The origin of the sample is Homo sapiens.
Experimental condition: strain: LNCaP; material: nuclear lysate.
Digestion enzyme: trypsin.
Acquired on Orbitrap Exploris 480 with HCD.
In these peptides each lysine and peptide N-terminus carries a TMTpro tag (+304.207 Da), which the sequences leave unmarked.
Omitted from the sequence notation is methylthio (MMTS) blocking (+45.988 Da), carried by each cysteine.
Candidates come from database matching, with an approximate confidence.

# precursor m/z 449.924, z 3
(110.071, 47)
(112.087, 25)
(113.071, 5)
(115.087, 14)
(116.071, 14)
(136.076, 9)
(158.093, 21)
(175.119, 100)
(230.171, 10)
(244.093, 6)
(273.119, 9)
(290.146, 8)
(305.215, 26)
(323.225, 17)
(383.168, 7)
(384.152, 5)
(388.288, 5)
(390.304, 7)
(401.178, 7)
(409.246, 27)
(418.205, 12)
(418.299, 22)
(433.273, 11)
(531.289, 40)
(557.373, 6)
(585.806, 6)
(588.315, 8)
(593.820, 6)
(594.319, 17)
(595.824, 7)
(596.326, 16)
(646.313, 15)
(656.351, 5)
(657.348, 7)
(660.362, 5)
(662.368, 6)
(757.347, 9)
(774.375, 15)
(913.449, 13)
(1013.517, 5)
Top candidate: LRQDLQDR
How sure: high, 99%
Chemical formula: C50[13C]7H99N17[15N]2O18
Calculated mass: 1346.7591 Da
Cleavages seen: 7 of 7
Protein match: Nucleoprotein TPR (TPR, P12270)
Position in protein: 1528-1535
Measured neutral mass: 1346.750 Da
Order taken from the database: none
Matched peaks:
(110.071, 47) "unassigned"
(112.087, 25) "immonium R-NH3"
(113.071, 5) "unassigned"
(115.087, 14) "unassigned"
(116.071, 14) "unassigned"
(136.076, 9) "unassigned"
(158.093, 21) "y1-NH3"
(175.119, 100) "y1"
(230.171, 10) "unassigned"
(244.093, 6) "QD internal"
(273.119, 9) "y2-NH3"
(290.146, 8) "y2"
(305.215, 26) "intact tag"
(323.225, 17) "unassigned"
(383.168, 7) "unassigned"
(384.152, 5) "unassigned"
(388.288, 5) "unassigned"
(390.304, 7) "a1"
(401.178, 7) "y3-NH3"
(409.246, 27) "b4++"
(418.205, 12) "y3"
(418.299, 22) "b1"
(433.273, 11) "unassigned"
(531.289, 40) "y4"
(557.373, 6) "b2-NH3"
(585.806, 6) "unassigned"
(588.315, 8) "unassigned"
(593.820, 6) "unassigned"
(594.319, 17) "unassigned"
(595.824, 7) "unassigned"
(596.326, 16) "unassigned"
(646.313, 15) "y5"
(656.351, 5) "unassigned"
(657.348, 7) "unassigned"
(660.362, 5) "unassigned"
(662.368, 6) "unassigned"
(757.347, 9) "y6-NH3"
(774.375, 15) "y6"
(913.449, 13) "y7-NH3"
(1013.517, 5) "unassigned"